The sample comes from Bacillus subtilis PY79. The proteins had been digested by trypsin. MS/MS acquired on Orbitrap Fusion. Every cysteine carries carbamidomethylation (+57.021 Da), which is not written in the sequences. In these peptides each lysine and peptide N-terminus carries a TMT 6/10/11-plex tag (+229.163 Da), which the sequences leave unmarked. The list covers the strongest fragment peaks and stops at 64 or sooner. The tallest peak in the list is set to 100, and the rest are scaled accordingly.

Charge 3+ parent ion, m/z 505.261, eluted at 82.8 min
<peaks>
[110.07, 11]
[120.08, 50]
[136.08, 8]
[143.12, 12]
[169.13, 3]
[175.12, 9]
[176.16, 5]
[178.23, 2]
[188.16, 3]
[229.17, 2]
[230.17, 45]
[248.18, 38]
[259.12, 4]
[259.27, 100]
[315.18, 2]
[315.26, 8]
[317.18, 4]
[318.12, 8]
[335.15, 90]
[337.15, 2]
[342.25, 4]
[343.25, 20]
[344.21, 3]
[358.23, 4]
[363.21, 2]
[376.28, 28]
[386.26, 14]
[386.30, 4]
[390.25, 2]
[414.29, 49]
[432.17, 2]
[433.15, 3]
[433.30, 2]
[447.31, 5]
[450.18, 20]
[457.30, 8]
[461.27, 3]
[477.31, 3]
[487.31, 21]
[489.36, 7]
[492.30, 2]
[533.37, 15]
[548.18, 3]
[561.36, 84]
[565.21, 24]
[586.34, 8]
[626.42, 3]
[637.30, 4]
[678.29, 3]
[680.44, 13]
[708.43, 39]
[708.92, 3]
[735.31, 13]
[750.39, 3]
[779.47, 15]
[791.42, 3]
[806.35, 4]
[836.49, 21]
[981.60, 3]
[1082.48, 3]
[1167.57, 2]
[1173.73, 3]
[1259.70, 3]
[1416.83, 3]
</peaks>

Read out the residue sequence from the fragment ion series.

The 3+ precursor ion, m/z 505.261, has neutral mass 1512.761 Da.

y series (read from the C-terminus; start 19.018, water plus a proton):
y1 175.12: +156.10 = R
y2 335.15: +160.03 = C(+57.02)
y3 450.18: +115.03 = maybe D
y4 565.21: +115.03 = D
y5 678.29: +113.08 = L/I
y6 735.31: +57.02 = G
y7 806.35: +71.04 = A
Subtracting the last y ion from MH+: 707.42 = a gap of unknown composition

From the N-terminus, the b series, with one proton (1.007) as its origin:
b1 343.25: +342.24 = L/I with the terminal +229.16
b2 414.29: +71.04 = A
b3 561.36: +147.07 = F
b4 708.43: +147.07 = F
b5 779.47: +71.04 = A
b6 836.49: +57.02 = G

These singly charged ions give only part of the sequence: LAFFAGLD[115.03 Da]CR. L = Leu or Ile.

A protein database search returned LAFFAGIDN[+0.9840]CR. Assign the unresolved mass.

- N[+0.9840]: calculated 115.027, observed 115.03
Whole peptide: calculated 1512.760 Da, measured 1512.761.

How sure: confident, 99%
Ions assigned:
y1 175.12
y2 335.15
y3 450.18
y4 565.21
y5 678.29
y6 735.31
y7 806.35
b1 343.25
b2 414.29
b3 561.36
b4 708.43
b5 779.47
b6 836.49
y2-NH3 318.12
y3-H2O 432.17
y3-NH3 433.15
y4-NH3 548.18
y9-H2O 1082.48
a1 315.26
a2 386.30
a3 533.37
a4 680.44
imm(F) 120.08
whole tag 230.17